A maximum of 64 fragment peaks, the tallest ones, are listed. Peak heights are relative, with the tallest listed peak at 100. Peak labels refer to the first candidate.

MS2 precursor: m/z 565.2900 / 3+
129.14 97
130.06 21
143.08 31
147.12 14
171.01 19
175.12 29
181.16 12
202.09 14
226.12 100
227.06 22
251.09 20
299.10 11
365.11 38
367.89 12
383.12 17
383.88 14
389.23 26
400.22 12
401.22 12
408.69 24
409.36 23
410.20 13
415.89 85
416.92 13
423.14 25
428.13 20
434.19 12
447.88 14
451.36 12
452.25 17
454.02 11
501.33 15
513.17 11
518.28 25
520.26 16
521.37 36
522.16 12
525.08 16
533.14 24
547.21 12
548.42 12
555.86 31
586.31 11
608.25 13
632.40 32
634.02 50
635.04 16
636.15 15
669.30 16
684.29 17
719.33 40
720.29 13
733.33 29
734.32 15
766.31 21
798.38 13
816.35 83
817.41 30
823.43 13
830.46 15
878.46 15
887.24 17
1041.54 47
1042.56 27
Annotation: 175.12 is y1, 389.23 is y3, 518.28 is y4, 632.40 is y5, 719.33 is y6, 816.35 is y7, 408.69 is y7^2+, 1041.54 is y9, 521.37 is y9^2+, 634.02 is y11^2+, 428.13 is b4, 878.46 is b8, 720.29 is y6 isotope, 817.41 is y7 isotope, 1042.56 is y9 isotope
What it could be:
1) [Gln->pyro-Glu]-QDSNPKPKPSNEITR	99%
Elemental formula: C71H116N22O26
Theoretical neutral mass: 1692.8431 Da
Error: +3.0 ppm
Explained intensity: 32%
Bond coverage: 8 of 14
Species: Mus musculus
Precursor neutral mass: 1692.848 Da

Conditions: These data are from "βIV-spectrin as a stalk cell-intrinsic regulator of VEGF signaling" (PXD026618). This sample is of Mus musculus origin. Conditions of this sample: material: endothelial cells. Measured on Orbitrap Fusion Lumos. Fragment m/z values are accurate only to about 0.5.